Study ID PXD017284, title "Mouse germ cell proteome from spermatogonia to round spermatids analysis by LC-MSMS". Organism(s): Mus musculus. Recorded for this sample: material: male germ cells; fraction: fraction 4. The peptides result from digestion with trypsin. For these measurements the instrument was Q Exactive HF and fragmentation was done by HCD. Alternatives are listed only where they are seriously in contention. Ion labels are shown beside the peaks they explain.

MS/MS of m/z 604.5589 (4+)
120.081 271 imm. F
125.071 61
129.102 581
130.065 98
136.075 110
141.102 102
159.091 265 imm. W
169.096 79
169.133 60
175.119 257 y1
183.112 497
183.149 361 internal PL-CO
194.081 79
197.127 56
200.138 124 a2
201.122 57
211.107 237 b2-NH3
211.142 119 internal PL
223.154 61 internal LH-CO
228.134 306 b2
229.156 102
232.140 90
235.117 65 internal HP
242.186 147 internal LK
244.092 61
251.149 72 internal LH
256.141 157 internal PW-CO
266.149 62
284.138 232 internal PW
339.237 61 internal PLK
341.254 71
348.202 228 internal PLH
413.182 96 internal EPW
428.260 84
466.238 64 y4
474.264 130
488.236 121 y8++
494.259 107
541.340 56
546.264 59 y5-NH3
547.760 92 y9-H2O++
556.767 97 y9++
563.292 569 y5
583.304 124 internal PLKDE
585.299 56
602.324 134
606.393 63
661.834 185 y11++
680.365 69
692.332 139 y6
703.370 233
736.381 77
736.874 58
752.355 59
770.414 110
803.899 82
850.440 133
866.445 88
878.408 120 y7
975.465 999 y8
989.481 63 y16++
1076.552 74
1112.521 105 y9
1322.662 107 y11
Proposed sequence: LNPLKDEPWPLHPWEPGSFR (confidence 99%)
Intensity explained: 61%
Cleavages seen: 10 of 19
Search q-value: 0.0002
Source protein: Large ribosomal subunit protein uL3m (Mrpl3, Q99N95)
Taxon: Mus musculus
Neutral mass: 2414.206 Da
Residues the ladder does not order: L1-N2, P3-L4, K5-W9, P10-L11, G17-F19